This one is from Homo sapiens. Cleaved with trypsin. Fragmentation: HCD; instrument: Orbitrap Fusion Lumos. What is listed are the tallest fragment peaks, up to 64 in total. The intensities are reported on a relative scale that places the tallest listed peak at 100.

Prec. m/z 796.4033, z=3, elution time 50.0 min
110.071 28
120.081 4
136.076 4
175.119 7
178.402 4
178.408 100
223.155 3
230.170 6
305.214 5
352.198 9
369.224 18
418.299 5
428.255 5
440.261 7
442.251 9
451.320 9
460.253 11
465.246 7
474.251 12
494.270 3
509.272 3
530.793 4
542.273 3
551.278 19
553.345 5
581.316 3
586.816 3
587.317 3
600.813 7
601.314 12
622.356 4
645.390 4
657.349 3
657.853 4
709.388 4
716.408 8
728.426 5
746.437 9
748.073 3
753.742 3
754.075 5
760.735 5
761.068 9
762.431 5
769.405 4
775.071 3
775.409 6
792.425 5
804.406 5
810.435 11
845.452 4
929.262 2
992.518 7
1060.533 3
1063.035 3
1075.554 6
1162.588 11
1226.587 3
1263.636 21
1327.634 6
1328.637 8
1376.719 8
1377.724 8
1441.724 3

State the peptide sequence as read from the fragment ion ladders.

Precursor at m/z 796.4033 and 3+, hence neutral mass 2386.188 Da.

Start at 19.018 (water plus a proton) and follow the y series from the C-terminus:
y1 175.119: +156.101 = R
y3 369.224: +194.105 = perhaps P + P
y4 440.261: +71.037 = A
y5 553.345: +113.084 = L/I
y6 716.408: +163.063 = Y
y7 845.452: +129.044 = E
y8 992.518: +147.066 = F
y10 1226.587: +234.069 = a mass that would fit M(+15.99) + S
y11 1327.634: +101.047 = T
Interval from the last y ion to the full peptide (MH+): 1059.56 = a gap (residues unknown)

b ladder as read from the N-terminus, with a proton (1.007) as the base:
b2 509.272: +508.265 = a mass that would fit G + M(+15.99), after taking off the terminal +304.21
b3 622.356: +113.084 = L/I
b4 709.388: +87.032 = S
b5 810.435: +101.047 = T

b 810.435 plus y 1327.634 differs from the neutral mass plus two protons by 250.13 = a mass that would fit H + L/I

The steps fix [508.265 Da]LST[250.13 Da]T[234.069 Da]FEYLA[194.105 Da]R, where a mass stands for residues that they leave open. Read L as L or I.

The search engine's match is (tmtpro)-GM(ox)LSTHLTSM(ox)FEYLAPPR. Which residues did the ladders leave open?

(tmtpro)-GM(ox) weighs 508.264, for the gap of 508.265.
HL weighs 250.143, for the gap of 250.13.
SM(ox) weighs 234.067, for the gap of 234.069.
PP weighs 194.106, for the gap of 194.105.
Its calculated mass is 2386.199 Da, and the precursor gives 2386.188.

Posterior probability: 90%
Assigned peaks: {"110.07": "imm. H", "120.08": "imm. F", "136.08": "imm. Y", "175.12": "y1+", "305.21": "cleaved tag", "352.20": "y3-NH3+", "369.22": "y3+", "440.26": "y4+", "465.25": "b6-H2O++", "474.25": "b6++", "509.27": "b2+", "530.79": "b7++", "553.35": "y5+", "581.32": "b8++", "622.36": "b3+", "645.39": "b4-CH4SO+", "709.39": "b4+", "716.41": "y6+", "746.44": "b5-CH4SO+", "775.07": "precursor-CH4SO+++", "775.41": "precursor-CH4SO+++ 13C", "792.43": "b5-H2O+", "810.44": "b5+", "845.45": "y7+", "992.52": "y8+", "1075.55": "y9-CH4SO+", "1162.59": "y10-CH4SO+", "1226.59": "y10+", "1263.64": "y11-CH4SO+", "1327.63": "y11+", "1328.64": "y11+ 13C", "1376.72": "y12-CH4SO+", "1377.72": "y12-CH4SO+ 13C"}